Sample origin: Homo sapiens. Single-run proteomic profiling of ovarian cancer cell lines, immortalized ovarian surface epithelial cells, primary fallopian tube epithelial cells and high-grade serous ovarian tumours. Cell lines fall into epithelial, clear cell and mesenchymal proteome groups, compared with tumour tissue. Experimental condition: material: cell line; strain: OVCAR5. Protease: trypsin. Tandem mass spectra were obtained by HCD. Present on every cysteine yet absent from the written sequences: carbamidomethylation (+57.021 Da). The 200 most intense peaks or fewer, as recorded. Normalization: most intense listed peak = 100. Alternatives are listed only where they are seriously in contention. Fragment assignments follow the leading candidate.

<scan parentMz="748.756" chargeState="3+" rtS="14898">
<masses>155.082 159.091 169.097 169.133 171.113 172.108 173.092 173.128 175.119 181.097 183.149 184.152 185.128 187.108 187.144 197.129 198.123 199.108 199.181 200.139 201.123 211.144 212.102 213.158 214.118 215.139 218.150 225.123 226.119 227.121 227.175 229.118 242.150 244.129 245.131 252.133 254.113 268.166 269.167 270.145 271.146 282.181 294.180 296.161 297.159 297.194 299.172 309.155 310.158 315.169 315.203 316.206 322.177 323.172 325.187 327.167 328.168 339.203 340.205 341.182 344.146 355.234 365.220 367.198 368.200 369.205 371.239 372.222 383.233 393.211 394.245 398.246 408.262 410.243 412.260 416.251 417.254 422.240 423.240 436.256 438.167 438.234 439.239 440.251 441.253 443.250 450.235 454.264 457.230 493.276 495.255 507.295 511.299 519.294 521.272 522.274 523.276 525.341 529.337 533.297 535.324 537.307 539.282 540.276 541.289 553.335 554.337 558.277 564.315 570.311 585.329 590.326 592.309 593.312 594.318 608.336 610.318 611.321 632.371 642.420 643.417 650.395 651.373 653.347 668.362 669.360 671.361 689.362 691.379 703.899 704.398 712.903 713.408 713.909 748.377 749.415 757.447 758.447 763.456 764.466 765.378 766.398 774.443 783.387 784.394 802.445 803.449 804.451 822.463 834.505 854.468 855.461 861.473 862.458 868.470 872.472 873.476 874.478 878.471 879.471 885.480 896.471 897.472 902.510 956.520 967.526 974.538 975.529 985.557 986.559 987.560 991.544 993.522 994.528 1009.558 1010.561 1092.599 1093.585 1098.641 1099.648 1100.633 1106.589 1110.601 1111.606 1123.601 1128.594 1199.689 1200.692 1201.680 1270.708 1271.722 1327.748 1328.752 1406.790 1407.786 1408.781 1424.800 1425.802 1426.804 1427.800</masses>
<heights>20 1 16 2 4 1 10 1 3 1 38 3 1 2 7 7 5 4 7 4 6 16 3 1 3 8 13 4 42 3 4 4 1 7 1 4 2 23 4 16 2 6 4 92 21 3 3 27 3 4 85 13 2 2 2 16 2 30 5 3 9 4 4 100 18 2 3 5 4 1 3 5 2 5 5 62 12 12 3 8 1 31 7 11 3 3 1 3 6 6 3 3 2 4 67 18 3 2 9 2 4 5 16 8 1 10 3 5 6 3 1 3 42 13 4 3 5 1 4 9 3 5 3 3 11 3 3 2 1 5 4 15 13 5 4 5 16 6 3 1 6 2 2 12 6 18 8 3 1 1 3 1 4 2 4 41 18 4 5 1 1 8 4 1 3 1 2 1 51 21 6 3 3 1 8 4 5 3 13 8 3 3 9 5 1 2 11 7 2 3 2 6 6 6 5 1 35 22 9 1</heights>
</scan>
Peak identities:
y2	218.150
y3	315.203
y4	416.251
y5	529.337
y6	642.420
y7	757.447
y8	872.472
y9	985.557
y10	1098.641
y11	1199.689
y13	1327.748
y14	1424.800
y14++	712.903
b2	225.123
b3	296.161
b4	367.198
b5	438.234
b6	539.282
b7	610.318
b11	974.538
y2-H2O	200.139
y2-NH3	201.123
y3-H2O	297.194
y8-H2O	854.468
y14-H2O	1406.790
y14-H2O++	703.899
b6-H2O	521.272
b7-H2O	592.309
b8-H2O	689.362
b9-H2O	802.445
b11-H2O	956.520
a2	197.129
a3	268.166
a4	339.203
a5	410.243
PG internal	155.082
AP internal	169.097
TP-CO internal	171.113
AT internal	173.092
TP-H2O internal	181.097
PI-CO internal	183.149
LA internal	185.128
TL-CO internal	187.144
TP internal	199.108
LL-CO internal	199.181
PI internal	211.144
AAA internal	214.118
TL internal	215.139
PGA internal	226.119
LL internal	227.175
LD internal	229.118
AAT internal	244.129
TAP-H2O internal	252.133
TAP internal	270.145
API internal	282.181
PGAT internal	327.167
ATAP internal	341.182
LDD internal	344.146
PIPG internal	365.220
PIPGA internal	436.256
PGATL internal	440.251
TLLD internal	443.250
LLDD internal	457.230
PIPGAT internal	537.307
PGATLL internal	553.335
PI-CO internal iso1	184.152
PGA internal iso1	227.121
AAT internal iso1	245.131
a3 iso1	269.167
TAP internal iso1	271.146
y3 iso1	316.206
PGAT internal iso1	328.168
a4 iso1	340.205
b4 iso1	368.200
b4 iso2	369.205
y4 iso1	417.254
b5 iso1	439.239
PGATL internal iso1	441.253
b6-H2O iso1	522.274
b6-H2O iso2	523.276
PGATLL internal iso1	554.337
b7-H2O iso1	593.312
b7-H2O iso2	594.318
b7 iso1	611.321
y14-H2O++ iso1	704.398
y14++ iso1	713.408
y14++ iso2	713.909
y7 iso1	758.447
b9-H2O iso1	803.449
b9-H2O iso2	804.451
y8 iso1	873.476
y8 iso2	874.478
y9 iso1	986.559
y9 iso2	987.560
y10 iso1	1099.648
y11 iso1	1200.692
y13 iso1	1328.752
y14-H2O iso1	1407.786
y14-H2O iso2	1408.781
y14 iso1	1425.802
y14 iso2	1426.804
y14 iso3	1427.800
Top hit: (-17.03)-QLAAATAPIPGATLLDDLITPAK, probability 0.99
Mods: cyclisation to pyroglutamate on the N-terminus; Elemental formula: C102H170N24O32; Calculated mass: 2243.2413 Da; Matched intensity: 79%; Backbone bonds with an ion: 19 of 22; Source protein: G patch domain-containing protein 1 (GPATCH1, Q9BRR8); Organism: Homo sapiens; Order not fixed by the main ion series: Q1-L2, P8-I9, A22-K23